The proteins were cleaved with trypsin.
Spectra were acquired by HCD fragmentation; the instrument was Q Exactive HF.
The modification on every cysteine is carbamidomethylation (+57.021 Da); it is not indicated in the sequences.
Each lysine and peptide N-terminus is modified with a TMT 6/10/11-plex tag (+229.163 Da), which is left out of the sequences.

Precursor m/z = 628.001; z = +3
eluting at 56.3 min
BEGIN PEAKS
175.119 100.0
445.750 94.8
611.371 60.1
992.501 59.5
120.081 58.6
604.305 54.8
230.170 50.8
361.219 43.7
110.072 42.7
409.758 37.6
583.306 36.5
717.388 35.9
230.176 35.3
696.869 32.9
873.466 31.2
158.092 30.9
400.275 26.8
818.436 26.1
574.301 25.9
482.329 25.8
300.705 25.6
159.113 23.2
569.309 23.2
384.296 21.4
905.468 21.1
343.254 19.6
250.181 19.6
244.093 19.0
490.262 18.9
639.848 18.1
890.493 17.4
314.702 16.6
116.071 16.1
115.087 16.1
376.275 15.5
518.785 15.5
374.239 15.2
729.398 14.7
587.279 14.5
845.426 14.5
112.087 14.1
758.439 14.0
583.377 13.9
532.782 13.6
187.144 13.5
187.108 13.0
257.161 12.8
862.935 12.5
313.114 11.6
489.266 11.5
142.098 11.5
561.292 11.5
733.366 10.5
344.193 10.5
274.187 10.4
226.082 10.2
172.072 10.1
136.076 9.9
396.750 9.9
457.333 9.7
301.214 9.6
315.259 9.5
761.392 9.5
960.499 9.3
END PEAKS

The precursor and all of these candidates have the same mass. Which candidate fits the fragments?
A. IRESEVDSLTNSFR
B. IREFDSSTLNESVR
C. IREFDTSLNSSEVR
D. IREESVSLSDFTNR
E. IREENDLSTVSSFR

B, that is, IREFDSSTLNESVR. Matched b and y ions per candidate: 4 for A, 20 for B, 10 for C, 4 for D and 4 for E.

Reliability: very strong, 99%
Peak labels: 175.119 is y1; 274.187 is y2; 361.219 is y3; 490.262 is y4; 604.305 is y5; 717.388 is y6; 818.436 is y7; 905.468 is y8; 992.501 is y9; 343.254 is b1; 250.181 is b2++; 314.702 is b3++; 890.493 is b5; 445.750 is b5++; 489.266 is b6++; 532.782 is b7++; 583.306 is b8++; 639.848 is b9++; 696.869 is b10++; 761.392 is b11++; 158.092 is y1-NH3; 257.161 is y2-NH3; 344.193 is y3-NH3; 587.279 is y5-NH3; 482.329 is b2-NH3; 611.371 is b3-NH3; 758.439 is b4-NH3; 873.466 is b5-NH3; 960.499 is b6-NH3; 574.301 is b8-H2O++; 315.259 is a1; 159.113 is internal SV-CO; 187.108 is internal SV; 226.082 is internal NE-H2O; 244.093 is internal NE; 112.087 is imm. R-NH3; 120.081 is imm. F; 230.170 is tag ion